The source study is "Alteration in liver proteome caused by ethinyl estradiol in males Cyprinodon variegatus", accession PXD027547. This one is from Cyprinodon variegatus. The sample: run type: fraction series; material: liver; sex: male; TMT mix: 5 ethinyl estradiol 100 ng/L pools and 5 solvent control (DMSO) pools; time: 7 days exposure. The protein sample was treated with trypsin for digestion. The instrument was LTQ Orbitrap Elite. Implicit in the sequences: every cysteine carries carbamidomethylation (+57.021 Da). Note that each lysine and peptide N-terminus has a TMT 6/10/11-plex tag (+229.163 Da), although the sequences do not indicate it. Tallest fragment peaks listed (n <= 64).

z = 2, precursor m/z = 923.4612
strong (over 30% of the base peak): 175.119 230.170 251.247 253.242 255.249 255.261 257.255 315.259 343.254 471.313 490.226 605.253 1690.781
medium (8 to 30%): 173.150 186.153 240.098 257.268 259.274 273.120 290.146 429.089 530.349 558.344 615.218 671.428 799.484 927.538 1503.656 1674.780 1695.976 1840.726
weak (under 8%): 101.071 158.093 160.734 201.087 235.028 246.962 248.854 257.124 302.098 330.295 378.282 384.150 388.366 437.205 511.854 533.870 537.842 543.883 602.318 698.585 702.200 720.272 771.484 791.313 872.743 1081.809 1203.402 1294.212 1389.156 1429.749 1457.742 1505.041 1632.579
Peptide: IQSLQQQADDAEDR
Confidence: firm
Not ruled out: none
Mods: only the fixed ones | Elemental formula: C72[13C]4H125N22[15N]O30 | Matched intensity: 46% | Cleavages seen: 12 of 13 | From protein: Tropomyosin 4a (A0A3Q2C9B2) | Residues: 14-27
Peak labels:
230.17  cleaved tag
490.23  y4
175.12  y1
605.25  y5
343.25  b1
315.26  a1
471.31  b2
290.15  y2
558.34  b3
799.48  b5
1503.66  y13
671.43  b4
530.35  a3
273.12  y2-NH3
927.54  b6
101.07  imm(Q)
302.10  int. ADD
720.27  y6
791.31  y7
158.09  y1-NH3